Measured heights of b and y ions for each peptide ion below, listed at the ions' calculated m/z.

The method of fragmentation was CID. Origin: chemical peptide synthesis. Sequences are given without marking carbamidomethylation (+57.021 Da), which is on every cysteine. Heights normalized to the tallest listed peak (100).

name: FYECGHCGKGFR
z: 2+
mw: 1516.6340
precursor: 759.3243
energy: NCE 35
mz_array: [311.139, 322.187, 362.682, 379.209, 431.211, 440.182, 459.722, 477.665, 507.304, 539.737, 564.325, 598.734, 600.212, 604.258, 657.234, 672.268, 685.790, 724.356, 794.293, 861.415, 918.436, 954.323, 1011.345, 1078.467, 1139.440, 1196.461, 1207.510, 1343.530]
intensity_array: [19, 6, 3, 48, 15, 9, 4, 2, 13, 100, 62, 2, 5, 71, 3, 3, 63, 100, 42, 41, 72, 26, 9, 50, 35, 4, 32, 14]
ann: ["b2", "y2", "y6²⁺", "y3", "y7²⁺", "b3", "y8²⁺", "b7²⁺", "y4", "y9²⁺", "y5", "b10²⁺", "b4", "y10²⁺", "b5", "b11²⁺", "y11²⁺", "y6", "b6", "y7", "y8", "b7", "b8", "y9", "b9", "b10", "y10", "b11"]

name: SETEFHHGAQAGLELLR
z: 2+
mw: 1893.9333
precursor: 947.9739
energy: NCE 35
mz_array: [288.203, 401.287, 447.172, 498.712, 514.298, 530.330, 582.828, 594.241, 598.260, 643.414, 651.357, 683.313, 700.435, 724.891, 731.299, 747.834, 771.472, 789.413, 804.376, 839.937, 860.918, 868.358, 899.531, 904.458, 925.380, 970.568, 996.417, 1027.589, 1124.476, 1164.648, 1195.513, 1252.534, 1301.707, 1365.618, 1448.776, 1494.661, 1607.745, 1720.829]
intensity_array: [1, 8, 3, 2, 2, 5, 15, 2, 2, 5, 19, 3, 17, 18, 30, 3, 20, 5, 6, 59, 3, 33, 15, 6, 12, 14, 9, 100, 10, 87, 10, 2, 17, 7, 2, 6, 2, 5]
ann: ["y2", "y3", "b4", "b9²⁺", "y10²⁺", "y4", "y11²⁺", "b5", "b11²⁺", "y5", "y12²⁺", "b13²⁺", "y6", "y13²⁺", "b6", "b14²⁺", "y7", "y14²⁺", "b15²⁺", "y15²⁺", "b16²⁺", "b7", "y8", "y16²⁺", "b8", "y9", "b9", "y10", "b10", "y11", "b11", "b12", "y12", "b13", "y13", "b14", "b15", "b16"]

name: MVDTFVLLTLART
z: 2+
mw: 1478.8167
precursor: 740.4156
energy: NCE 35
mz_array: [276.167, 347.204, 460.288, 561.336, 594.259, 674.420, 680.886, 693.328, 787.504, 806.412, 886.572, 919.496, 1020.543, 1133.627, 1134.688, 1204.665, 1249.715]
intensity_array: [2, 3, 4, 7, 3, 4, 100, 4, 3, 4, 4, 7, 5, 2, 1, 6, 1]
ann: ["y2", "y3", "y4", "y5", "b5", "y6", "b12²⁺", "b6", "y7", "b7", "y8", "b8", "b9", "b10", "y10", "b11", "y11"]

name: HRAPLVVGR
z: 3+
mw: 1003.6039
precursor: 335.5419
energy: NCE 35
mz_array: [147.587, 166.108, 175.119, 183.106, 215.642, 232.140, 272.184, 288.174, 294.167, 320.711, 331.209, 356.229, 365.204, 387.243, 415.753, 430.277, 434.280, 462.257, 543.361, 575.341, 640.414, 674.410]
intensity_array: [5, 8, 37, 7, 9, 55, 3, 100, 7, 21, 81, 2, 8, 14, 8, 65, 12, 1, 5, 33, 2, 9]
ann: ["b2²⁺", "y3²⁺", "y1", "b3²⁺", "y4²⁺", "y2", "y5²⁺", "b5²⁺", "b2", "y6²⁺", "y3", "y7²⁺", "b3", "b7²⁺", "b8²⁺", "y4", "y8²⁺", "b4", "y5", "b5", "y6", "b6"]

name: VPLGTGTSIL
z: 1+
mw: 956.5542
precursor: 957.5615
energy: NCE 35
mz_array: [367.234, 468.282, 525.303, 591.335, 626.351, 648.356, 713.383, 761.440, 826.467, 858.493]
intensity_array: [3, 8, 11, 5, 11, 17, 23, 8, 100, 28]
ann: ["b4", "b5", "b6", "y6", "b7", "y7", "b8", "y8", "b9", "y9"]